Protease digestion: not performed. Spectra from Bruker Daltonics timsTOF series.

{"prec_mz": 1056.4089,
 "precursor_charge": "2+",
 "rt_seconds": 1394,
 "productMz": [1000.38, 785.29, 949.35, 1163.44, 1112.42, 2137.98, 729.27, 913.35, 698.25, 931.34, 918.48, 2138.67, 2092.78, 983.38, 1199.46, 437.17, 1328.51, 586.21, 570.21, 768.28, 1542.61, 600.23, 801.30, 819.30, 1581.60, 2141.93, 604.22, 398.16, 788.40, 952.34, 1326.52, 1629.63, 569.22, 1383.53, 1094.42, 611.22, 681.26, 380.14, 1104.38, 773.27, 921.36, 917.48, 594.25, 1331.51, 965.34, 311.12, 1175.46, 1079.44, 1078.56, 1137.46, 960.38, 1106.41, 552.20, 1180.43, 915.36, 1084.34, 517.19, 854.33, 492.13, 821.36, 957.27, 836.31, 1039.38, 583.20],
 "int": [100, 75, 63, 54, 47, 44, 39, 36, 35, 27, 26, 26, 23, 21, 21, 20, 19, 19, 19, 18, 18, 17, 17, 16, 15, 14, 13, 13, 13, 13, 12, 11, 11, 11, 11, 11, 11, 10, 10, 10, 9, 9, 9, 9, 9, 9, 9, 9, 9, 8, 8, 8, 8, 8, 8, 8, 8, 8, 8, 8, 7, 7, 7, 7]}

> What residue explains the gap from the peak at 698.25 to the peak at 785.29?
Taking the difference yields 87.04, in agreement with serine (S), residue mass 87.03.

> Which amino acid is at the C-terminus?
Tyrosine, symbol Y.

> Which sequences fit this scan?
SYEGYEGYYSQSQGDSEY
Confidence: highly likely, 90%

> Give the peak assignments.
y2: 311.12
b3: 380.14
y3: 398.16
b4: 437.17
y5-H2O: 552.20
y5: 570.21
b5: 600.23
y6-NH3: 681.26
y6: 698.25
b6: 729.27
b7-H2O: 768.28
y7: 785.29
y8: 913.35
a8: 921.36
b8-H2O: 931.34
b8: 949.35
y9-NH3: 983.38
y9: 1000.38
b9-H2O: 1094.42
b9: 1112.42
y10: 1163.44
b10: 1199.46
y11: 1326.52
y12: 1383.53
b13: 1542.61
b14-H2O: 1581.60